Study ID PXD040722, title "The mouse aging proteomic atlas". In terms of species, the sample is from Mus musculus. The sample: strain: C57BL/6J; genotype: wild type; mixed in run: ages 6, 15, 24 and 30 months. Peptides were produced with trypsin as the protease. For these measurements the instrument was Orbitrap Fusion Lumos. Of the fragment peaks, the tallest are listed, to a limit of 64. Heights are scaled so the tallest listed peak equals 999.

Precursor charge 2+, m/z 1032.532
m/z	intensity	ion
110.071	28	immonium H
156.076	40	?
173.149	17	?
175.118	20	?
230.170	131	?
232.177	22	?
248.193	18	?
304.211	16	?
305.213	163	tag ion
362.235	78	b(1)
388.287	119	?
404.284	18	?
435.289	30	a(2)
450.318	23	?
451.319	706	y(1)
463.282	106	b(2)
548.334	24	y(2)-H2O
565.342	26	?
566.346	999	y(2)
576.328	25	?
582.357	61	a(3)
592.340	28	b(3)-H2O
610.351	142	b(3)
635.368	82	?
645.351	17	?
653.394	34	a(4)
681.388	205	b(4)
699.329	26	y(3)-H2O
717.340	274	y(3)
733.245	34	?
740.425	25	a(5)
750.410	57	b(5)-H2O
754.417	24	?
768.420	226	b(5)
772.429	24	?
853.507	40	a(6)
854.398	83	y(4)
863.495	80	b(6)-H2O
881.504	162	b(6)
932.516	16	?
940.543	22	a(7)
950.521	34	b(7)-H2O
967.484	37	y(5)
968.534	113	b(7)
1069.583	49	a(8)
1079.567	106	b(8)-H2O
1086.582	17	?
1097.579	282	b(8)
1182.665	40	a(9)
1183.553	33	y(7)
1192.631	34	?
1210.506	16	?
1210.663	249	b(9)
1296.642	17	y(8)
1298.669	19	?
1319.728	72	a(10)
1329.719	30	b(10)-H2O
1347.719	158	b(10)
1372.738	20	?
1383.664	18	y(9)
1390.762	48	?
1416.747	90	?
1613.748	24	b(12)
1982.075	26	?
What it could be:
* [+304.2071]-GTFASLSELHC[+47.9847]DK[+304.2071] (possible, 40%)